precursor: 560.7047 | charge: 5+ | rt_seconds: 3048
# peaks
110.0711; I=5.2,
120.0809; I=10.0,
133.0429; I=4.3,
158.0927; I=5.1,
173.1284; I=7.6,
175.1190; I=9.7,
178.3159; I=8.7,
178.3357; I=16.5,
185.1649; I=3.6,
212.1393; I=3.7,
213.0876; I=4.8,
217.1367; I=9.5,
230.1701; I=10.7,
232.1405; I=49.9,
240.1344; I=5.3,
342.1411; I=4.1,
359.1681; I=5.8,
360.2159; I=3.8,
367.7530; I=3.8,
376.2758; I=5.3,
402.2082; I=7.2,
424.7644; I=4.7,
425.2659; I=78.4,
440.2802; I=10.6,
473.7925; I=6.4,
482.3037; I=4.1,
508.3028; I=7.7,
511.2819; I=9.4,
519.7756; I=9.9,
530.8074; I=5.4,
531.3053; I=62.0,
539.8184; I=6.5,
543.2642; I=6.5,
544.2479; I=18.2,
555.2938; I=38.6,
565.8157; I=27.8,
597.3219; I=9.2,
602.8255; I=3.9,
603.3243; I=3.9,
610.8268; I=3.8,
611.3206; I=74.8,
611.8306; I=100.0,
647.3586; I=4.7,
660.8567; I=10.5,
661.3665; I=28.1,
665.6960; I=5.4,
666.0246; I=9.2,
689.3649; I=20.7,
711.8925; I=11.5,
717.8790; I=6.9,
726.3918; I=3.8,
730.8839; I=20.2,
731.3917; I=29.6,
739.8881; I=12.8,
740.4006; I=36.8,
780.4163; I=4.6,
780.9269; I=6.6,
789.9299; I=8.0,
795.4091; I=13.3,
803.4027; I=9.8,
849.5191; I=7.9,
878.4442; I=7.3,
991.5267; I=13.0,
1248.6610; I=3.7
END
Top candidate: [TMT6plex]-FK[TMT6plex]DPN[Deamidated]C[Carbamidomethyl]VGTVLASRPHTLDGR [very high, 98%]
Monoisotopic mass: 2798.4903 Da | Taxon: Homo sapiens | Precursor neutral mass: 2798.487 Da | Residues whose order the peaks leave open: F1-K2, S13-R14, P15-D19
Fragment ions: 110.07 imm H; 120.08 imm F; 133.04 imm C(cam); 158.09 y(1)-NH3; 175.12 y(1); 213.09 DP internal; 230.17 intact tag; 232.14 y(2); 367.75 b(2)²⁺; 425.27 b(3)²⁺; 473.79 b(4)²⁺; 519.78 y(9)²⁺; 531.31 b(5)²⁺; 555.29 y(10)²⁺; 602.83 y(11)-H2O²⁺; 603.32 y(11)-NH3²⁺; 611.32 b(6)²⁺; 611.83 y(11)²⁺; 660.86 b(7)²⁺; 661.37 y(12)²⁺; 689.36 b(8)²⁺; 711.89 y(13)²⁺; 730.88 b(9)-H2O²⁺; 731.39 y(14)-H2O²⁺; 739.89 b(9)²⁺; 740.40 y(14)²⁺; 780.42 b(10)-H2O²⁺; 780.93 y(15)-H2O²⁺; 789.93 y(15)²⁺; 795.41 y(7); 849.52 b(3)

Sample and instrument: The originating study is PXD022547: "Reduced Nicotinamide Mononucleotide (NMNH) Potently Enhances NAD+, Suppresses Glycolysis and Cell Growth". In terms of species, the sample is from Homo sapiens. Recorded for this sample: material: cultured cells. Digestion was done with trypsin. The instrument was Orbitrap Fusion Lumos, and the fragmentation method was HCD.